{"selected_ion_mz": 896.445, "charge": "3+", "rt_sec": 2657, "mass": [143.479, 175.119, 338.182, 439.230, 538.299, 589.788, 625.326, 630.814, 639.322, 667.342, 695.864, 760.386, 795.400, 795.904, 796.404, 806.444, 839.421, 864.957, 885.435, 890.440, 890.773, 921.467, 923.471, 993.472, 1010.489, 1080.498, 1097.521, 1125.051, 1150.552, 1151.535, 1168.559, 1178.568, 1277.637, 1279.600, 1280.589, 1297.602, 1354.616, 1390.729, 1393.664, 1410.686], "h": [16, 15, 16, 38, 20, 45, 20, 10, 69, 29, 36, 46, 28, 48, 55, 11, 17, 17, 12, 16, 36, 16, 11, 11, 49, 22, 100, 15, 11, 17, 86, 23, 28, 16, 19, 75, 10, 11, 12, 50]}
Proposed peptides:
1. [Carbamidomethyl]-SKKYELDQEVIEASNTQEVTYR - 25%
2. SKK[Carbamidomethyl]YELDQEVIEASNTQEVTYR - 20%
3. SK[Carbamidomethyl]KYELDQEVIEASNTQEVTYR - 20%
The site of the modification is ambiguous.
Observed mass: 2686.313 Da
Peaks accounted for for the leading candidate: 175.119 y(1); 338.182 y(2); 439.230 y(3); 538.299 y(4); 589.788 b(9)^2+; 630.814 b(10)-17^2+; 639.322 b(10)^2+; 667.342 y(5); 695.864 b(11)^2+; 760.386 b(12)^2+; 795.400 y(6); 795.904 b(13)^2+; 796.404 b(13)^2+ iso1; 806.444 b(6); 839.421 b(14)^2+; 890.440 precursor-18^3+; 890.773 precursor-17^3+; 921.467 b(7); 993.472 y(8)-17; 1010.489 y(8); 1080.498 y(9)-17; 1097.521 y(9); 1125.051 b(19)^2+; 1150.552 y(10)-18; 1151.535 y(10)-17; 1168.559 y(10); 1178.568 b(9); 1277.637 b(10); 1279.600 y(11)-18; 1297.602 y(11); 1390.729 b(11); 1393.664 y(12)-17; 1410.686 y(12)

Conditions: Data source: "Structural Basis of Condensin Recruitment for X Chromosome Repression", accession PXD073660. The sample derives from Caenorhabditis elegans. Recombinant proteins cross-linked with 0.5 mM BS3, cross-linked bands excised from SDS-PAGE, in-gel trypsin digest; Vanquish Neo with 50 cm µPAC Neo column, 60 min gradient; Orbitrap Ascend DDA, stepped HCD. Experimental condition: treatment: BS3 cross-linking; dose: 0.5 mM BS3; extract: in-gel trypsin digest of cross-linked bands. Digestion: trypsin. Note that the instrument was Orbitrap Ascend.